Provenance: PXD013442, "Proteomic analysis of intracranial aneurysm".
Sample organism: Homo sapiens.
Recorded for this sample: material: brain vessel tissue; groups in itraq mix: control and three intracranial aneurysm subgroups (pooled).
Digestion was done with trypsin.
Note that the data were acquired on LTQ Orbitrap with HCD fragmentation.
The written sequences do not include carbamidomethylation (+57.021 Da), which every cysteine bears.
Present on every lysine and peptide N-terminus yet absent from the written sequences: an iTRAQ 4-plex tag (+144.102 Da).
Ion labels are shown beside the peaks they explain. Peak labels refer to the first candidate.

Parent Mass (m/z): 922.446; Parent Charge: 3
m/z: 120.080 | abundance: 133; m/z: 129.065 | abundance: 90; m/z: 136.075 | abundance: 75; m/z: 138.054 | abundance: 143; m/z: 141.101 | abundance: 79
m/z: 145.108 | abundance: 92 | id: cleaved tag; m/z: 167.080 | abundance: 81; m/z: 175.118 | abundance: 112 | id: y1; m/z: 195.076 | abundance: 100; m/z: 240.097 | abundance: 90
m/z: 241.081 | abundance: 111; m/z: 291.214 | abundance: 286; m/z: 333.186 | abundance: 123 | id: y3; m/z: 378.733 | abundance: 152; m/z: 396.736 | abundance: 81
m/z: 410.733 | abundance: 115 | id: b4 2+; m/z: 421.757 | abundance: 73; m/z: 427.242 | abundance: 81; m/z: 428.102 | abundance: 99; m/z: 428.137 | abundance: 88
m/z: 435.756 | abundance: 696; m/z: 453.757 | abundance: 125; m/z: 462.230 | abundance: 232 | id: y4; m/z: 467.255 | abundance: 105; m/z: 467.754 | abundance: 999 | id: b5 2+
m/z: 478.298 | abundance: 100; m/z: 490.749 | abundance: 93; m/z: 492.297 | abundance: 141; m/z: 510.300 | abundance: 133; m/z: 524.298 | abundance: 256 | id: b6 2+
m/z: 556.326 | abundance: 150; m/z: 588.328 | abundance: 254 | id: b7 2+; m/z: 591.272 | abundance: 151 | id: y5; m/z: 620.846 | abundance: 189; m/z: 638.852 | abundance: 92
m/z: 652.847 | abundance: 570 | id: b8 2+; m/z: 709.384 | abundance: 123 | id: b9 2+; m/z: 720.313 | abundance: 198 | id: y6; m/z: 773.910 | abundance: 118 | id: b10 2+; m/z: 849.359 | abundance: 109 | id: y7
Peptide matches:
1) KM(+15.99)QQNIQELEEQLEEEESAR	high
Calculated mass: 2764.3429 Da | Bond coverage: 13 of 19 | Source protein: Myosin-9 (MYH9, P35579) | Location: 940-959 | Protein's organism: Homo sapiens | Residues whose order the peaks leave open: K1-Q4, E11-L13, S18-A19